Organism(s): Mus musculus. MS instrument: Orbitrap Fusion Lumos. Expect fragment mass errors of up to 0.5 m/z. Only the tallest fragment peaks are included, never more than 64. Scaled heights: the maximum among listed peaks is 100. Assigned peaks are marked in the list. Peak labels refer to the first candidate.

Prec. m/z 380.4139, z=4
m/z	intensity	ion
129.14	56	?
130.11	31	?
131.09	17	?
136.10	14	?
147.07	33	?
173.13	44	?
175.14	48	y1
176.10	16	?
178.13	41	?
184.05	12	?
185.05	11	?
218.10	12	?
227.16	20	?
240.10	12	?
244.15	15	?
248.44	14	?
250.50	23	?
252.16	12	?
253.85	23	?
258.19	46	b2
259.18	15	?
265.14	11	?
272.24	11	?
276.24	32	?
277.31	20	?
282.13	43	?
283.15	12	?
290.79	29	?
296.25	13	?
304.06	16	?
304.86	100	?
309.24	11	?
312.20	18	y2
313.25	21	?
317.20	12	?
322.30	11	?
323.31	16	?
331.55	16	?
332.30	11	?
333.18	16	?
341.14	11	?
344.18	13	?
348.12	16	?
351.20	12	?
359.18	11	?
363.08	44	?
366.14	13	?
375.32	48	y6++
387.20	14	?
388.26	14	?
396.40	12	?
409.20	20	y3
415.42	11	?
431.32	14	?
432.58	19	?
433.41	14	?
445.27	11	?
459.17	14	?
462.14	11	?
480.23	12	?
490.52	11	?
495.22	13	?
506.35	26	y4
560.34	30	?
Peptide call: KES(+79.97)DDDSRPPHR
Match probability: 0.98
Lower-ranked matches: none
Modified residues: phosphorylation on S3 | Elemental formula: C57H92N21O26P | Theoretical neutral mass: 1517.6260 Da | Intensity explained: 15% | Protein match: Microtubule cross-linking factor 3 (Mtcl3, Q6NZL0) | Residues: 758-769 | Measured neutral mass: 1517.626 Da